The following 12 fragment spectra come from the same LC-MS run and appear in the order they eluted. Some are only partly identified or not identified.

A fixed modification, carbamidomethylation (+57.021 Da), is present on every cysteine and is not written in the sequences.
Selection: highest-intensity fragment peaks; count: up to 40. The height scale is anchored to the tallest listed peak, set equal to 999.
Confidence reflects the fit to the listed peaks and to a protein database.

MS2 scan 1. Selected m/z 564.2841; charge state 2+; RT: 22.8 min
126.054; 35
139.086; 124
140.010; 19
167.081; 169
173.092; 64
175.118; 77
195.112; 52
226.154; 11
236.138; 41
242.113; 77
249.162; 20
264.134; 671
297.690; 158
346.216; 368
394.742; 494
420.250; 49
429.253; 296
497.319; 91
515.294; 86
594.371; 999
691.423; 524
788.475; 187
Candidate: TAS[+79.9663]PPPPPKR
Posterior probability: 0.99
Alternative assignments: n/a
Mods: phosphorylation on S3; Formula: C47H79N14O16P; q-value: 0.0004
Annotated peaks: 173.092 [b2], 175.118 [y1], 195.112 [internal-PP], 226.154 [internal-PK], 242.113 [b3-H3PO4], 297.690 [y5++], 346.216 [y6++], 394.742 [y7++], 429.253 [y8-H3PO4++], 497.319 [y4], 515.294 [precursor-H3PO4++], 594.371 [y5], 691.423 [y6], 788.475 [y7]

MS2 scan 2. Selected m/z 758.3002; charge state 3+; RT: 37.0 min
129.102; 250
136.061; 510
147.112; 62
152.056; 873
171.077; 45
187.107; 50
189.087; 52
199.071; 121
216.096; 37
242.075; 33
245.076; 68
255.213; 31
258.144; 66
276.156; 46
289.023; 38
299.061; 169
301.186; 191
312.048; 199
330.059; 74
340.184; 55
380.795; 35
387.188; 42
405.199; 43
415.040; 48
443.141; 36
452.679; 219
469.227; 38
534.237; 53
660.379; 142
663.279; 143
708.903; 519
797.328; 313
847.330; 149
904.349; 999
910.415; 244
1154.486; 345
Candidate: ESEDKPEIEDVGS[+79.9663]DEEEEK
Posterior probability: 0.90
Alternative assignments: n/a
Mods: phosphorylation on S13; Formula: C88H138N21O47P
Annotated peaks: 129.102 [y1-H2O], 147.112 [y1], 189.087 [a2], 199.071 [b2-H2O], 245.076 [internal-ED], 258.144 [y2-H2O], 276.156 [y2], 340.184 [internal-PEI], 387.188 [y3-H2O], 405.199 [y3], 443.141 [b4-H2O], 452.679 [y8-H3PO4++], 469.227 [internal-PEIE], 534.237 [y4], 663.279 [y5], 797.328 [b7-H2O], 847.330 [y7-H3PO4], 904.349 [y8-H3PO4], 910.415 [b8-H2O], 1154.486 [b10-H2O]

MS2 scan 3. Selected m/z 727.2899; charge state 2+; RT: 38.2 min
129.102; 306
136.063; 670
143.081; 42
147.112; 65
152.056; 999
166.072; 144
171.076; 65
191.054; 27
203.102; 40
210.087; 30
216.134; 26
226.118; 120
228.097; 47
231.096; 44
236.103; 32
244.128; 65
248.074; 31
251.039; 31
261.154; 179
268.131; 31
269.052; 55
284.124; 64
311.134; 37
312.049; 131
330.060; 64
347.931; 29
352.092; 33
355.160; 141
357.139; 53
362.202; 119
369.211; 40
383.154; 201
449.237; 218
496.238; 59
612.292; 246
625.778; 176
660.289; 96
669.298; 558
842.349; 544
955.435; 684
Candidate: ST[+79.9663]TELDDYSTNK
Posterior probability: 0.50
Alternative assignments: S[+79.9663]TTELDDYSTNK (0.45)
Localization is not certain.
Annotated peaks for the first candidate: 129.102 [y1-H2O], 147.112 [y1], 171.076 [b2-H3PO4], 244.128 [y2-NH3], 251.039 [b2-H2O], 261.154 [y2], 269.052 [b2], 352.092 [b3-H2O], 355.160 [y6-H2O++], 362.202 [y3], 449.237 [y4], 612.292 [y5], 842.349 [y7], 955.435 [y8]

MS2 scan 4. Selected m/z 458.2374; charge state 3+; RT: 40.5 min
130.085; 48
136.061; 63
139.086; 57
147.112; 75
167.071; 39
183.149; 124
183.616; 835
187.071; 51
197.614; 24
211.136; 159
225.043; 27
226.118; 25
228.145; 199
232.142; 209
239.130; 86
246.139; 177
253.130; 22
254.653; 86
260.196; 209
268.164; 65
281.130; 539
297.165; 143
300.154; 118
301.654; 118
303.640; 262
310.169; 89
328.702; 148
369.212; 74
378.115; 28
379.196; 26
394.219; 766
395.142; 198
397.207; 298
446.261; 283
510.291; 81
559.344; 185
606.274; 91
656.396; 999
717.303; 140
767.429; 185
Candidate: ARS[+79.9663]PPQPLGELK
Posterior probability: 0.99
Alternative assignments: n/a
Mods: phosphorylation on S3; Formula: C57H98N17O20P; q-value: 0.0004
Annotated peaks: 130.085 [y1-NH3], 147.112 [y1], 187.071 [internal-GE], 197.614 [b4-H3PO4++], 226.118 [internal-PQ], 228.145 [b2], 246.139 [b5-H3PO4++], 260.196 [y2], 268.164 [internal-PLG], 297.165 [b3-H3PO4], 300.154 [internal-LGE], 310.169 [b6-H3PO4++], 328.702 [y6++], 378.115 [b3-NH3], 394.219 [b4-H3PO4], 395.142 [b3], 397.207 [internal-PLGE], 446.261 [y4], 510.291 [internal-PLGEL], 559.344 [y5], 656.396 [y6], 717.303 [b6], 767.429 [y7-NH3]

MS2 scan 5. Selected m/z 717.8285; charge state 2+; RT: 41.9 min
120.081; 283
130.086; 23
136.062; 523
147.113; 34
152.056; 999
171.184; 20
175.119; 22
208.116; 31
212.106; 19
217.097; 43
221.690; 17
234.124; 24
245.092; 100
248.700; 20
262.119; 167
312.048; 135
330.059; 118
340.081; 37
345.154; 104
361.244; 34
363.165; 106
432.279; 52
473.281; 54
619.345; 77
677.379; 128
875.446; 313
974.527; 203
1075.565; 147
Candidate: FNTVS[+79.9663]ESGTATLK
Posterior probability: 0.95
Alternative assignments: n/a
Mods: phosphorylation on S5; Formula: C58H96N15O25P; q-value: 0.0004
Annotated peaks: 120.081 [imm(F)], 130.086 [y1-NH3], 147.113 [y1], 234.124 [a2], 245.092 [b2-NH3], 262.119 [b2], 345.154 [b3-H2O], 361.244 [y3], 363.165 [b3], 432.279 [y4], 677.379 [y7], 875.446 [y9-H3PO4], 1075.565 [y11-H3PO4]

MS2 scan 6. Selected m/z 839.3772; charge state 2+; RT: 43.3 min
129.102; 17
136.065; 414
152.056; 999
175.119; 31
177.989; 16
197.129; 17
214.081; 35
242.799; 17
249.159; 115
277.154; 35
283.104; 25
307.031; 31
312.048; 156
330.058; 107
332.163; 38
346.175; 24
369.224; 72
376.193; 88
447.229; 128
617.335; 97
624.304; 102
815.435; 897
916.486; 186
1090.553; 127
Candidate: LYS[+79.9663]SGSSTPTGLAGGSR
Posterior probability: 0.75
Alternative assignments: LYSS[+79.9663]GSSTPTGLAGGSR (0.15)
Localization is not certain.
Annotated peaks for the first candidate: 175.119 [y1], 249.159 [a2], 277.154 [b2], 346.175 [b3-H3PO4], 376.193 [y4], 447.229 [y5], 617.335 [y7], 815.435 [y9], 916.486 [y10], 1090.553 [y12]

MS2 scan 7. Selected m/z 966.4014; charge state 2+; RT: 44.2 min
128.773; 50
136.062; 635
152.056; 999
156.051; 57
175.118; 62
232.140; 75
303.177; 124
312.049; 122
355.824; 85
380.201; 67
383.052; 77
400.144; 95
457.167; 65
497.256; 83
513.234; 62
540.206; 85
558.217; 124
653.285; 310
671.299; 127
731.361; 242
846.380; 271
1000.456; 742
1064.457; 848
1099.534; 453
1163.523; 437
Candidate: S[+79.9663]ASDNTLVAM[+15.9949]DFSGHAGR
Posterior probability: 0.45
Alternative assignments: SAS[+79.9663]DNTLVAM[+15.9949]DFSGHAGR (0.35); SASDNT[+79.9663]LVAM[+15.9949]DFSGHAGR (0.15)
Localization is not certain.
Annotated peaks for the first candidate: 175.118 [y1], 232.140 [y2], 303.177 [y3], 457.167 [b5-H3PO4], 497.256 [y5], 558.217 [b6-H3PO4], 671.299 [b7-H3PO4], 731.361 [y7], 846.380 [y8], 1000.456 [y10-CH4SO], 1064.457 [y10], 1163.523 [y11]

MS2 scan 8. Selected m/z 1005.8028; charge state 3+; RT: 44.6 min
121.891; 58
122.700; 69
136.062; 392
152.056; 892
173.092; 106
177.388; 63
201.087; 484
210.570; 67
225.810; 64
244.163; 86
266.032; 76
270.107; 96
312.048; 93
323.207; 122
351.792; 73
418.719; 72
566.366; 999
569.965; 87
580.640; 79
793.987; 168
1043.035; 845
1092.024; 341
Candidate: AESSSGGGTVPSSAGILEQGPSPGDGS[+79.9663]PPKPK
Posterior probability: 0.40
Alternative assignments: AESSSGGGTVPSSAGILEQGPS[+79.9663]PGDGSPPKPK (0.15)
Localization is not certain.
Annotated peaks for the first candidate: 173.092 [a2], 201.087 [b2], 244.163 [y2], 270.107 [b3-H2O], 323.207 [internal-PPK], 566.366 [y5], 1043.035 [y22-H3PO4++], 1092.024 [y22++]

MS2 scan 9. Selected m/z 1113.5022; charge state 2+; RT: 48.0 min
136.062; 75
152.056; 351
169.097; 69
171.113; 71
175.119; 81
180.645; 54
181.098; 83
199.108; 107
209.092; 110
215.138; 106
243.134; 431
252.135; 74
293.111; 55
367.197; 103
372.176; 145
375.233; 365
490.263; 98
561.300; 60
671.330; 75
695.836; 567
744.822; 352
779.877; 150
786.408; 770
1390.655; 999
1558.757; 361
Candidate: LEEPTPAPSTSYS[+79.9663]PQADSLR
Posterior probability: 0.75
Alternative assignments: LEEPTPAPSTS[+79.9663]YSPQADSLR (0.10)
Localization is not certain.
Annotated peaks for the first candidate: 169.097 [internal-PA], 171.113 [internal-PT-CO], 175.119 [y1], 181.098 [internal-PT-H2O], 199.108 [internal-PT], 215.138 [a2], 243.134 [b2], 367.197 [internal-PTPA], 372.176 [b3], 375.233 [y3], 490.263 [y4], 561.300 [y5], 695.836 [y13-H3PO4++], 744.822 [y13++], 779.877 [y15-H3PO4++], 786.408 [y7], 1390.655 [y13-H3PO4], 1558.757 [y15-H3PO4]

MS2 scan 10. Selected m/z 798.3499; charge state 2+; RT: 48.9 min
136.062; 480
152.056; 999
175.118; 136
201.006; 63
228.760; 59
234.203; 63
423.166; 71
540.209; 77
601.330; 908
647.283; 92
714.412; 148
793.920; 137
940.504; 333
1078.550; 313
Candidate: ATGDGSS[+79.9663]PELPSLER
Posterior probability: 0.65
Alternative assignments: ATGDGS[+79.9663]SPELPSLER (0.20); AT[+79.9663]GDGSSPELPSLER (0.05)
Localization is not certain.
Annotated peaks for the first candidate: 175.118 [y1], 601.330 [y5], 714.412 [y6], 940.504 [y8]

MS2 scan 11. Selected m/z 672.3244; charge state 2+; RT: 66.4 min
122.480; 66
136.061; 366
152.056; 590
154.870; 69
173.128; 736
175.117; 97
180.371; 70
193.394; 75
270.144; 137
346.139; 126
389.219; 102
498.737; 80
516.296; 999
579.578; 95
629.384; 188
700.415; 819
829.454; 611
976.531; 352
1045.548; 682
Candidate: TVS[+79.9663]FEALPIMR
Posterior probability: 0.85
Alternative assignments: T[+79.9663]VSFEALPIMR (0.15)
Localization is not certain.
Mods: phosphorylation on S3; Formula: C57H95N14O19PS
Annotated peaks for the first candidate: 173.128 [a2], 175.117 [y1], 270.144 [b3-H3PO4], 516.296 [y4], 629.384 [y5], 700.415 [y6], 829.454 [y7], 976.531 [y8], 1045.548 [y9-H3PO4]

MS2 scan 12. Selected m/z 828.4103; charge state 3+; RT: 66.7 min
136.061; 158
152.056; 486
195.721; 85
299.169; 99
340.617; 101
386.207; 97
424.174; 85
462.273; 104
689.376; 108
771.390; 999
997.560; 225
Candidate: [+42.0106]-GSASPGLSSVS[+79.9663]PSHLLLPPDTVSR
Posterior probability: 0.20
Alternative assignments: [+42.0106]-GSAS[+79.9663]PGLSSVSPSHLLLPPDTVSR (0.20); [+42.0106]-GSASPGLSSVSPS[+79.9663]HLLLPPDTVSR (0.05)
Localization is not certain.
Annotated peaks for the first candidate: 386.207 [y7++], 462.273 [y4], 771.390 [y7], 997.560 [y9]

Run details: Organism of origin: Homo sapiens. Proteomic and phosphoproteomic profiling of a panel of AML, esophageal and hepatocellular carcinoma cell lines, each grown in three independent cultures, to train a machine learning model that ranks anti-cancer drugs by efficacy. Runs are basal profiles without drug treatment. Conditions of this sample: material: cancer cell line. Proteolytic enzyme: trypsin. Note that the instrument was Q Exactive Plus.